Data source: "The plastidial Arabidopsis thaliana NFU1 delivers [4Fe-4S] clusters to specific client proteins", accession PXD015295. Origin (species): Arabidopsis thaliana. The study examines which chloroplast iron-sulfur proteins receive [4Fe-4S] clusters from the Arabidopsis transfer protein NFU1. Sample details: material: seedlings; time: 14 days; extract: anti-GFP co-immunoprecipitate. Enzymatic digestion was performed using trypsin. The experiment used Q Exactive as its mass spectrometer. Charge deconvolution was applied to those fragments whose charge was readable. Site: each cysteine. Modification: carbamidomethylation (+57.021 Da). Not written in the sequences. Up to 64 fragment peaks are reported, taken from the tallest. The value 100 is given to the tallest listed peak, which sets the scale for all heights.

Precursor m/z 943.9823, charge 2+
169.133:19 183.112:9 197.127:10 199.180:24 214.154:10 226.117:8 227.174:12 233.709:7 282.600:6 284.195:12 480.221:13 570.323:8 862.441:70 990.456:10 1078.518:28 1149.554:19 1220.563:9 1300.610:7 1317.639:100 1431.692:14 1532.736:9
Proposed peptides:
- IIGATNPAASEPGTIRGDF (prob. 0.90)
PTMs: none
Precursor error: -1.8 ppm
Explained intensity: 75%
Cleavages seen: 8 of 18
Protein match: Nucleoside diphosphate kinase 1 (NDK1, P39207)
Protein positions: 87-105
Precursor neutral mass: 1885.950 Da
Peaks accounted for: {"y13": 1317.639, "y8": 862.441, "y10": 1078.518, "a2": 199.180, "y11": 1149.554, "y14": 1431.692, "b3": 284.195, "b2": 227.174, "y15": 1532.736, "b6": 570.323, "y13-NH3": 1300.610}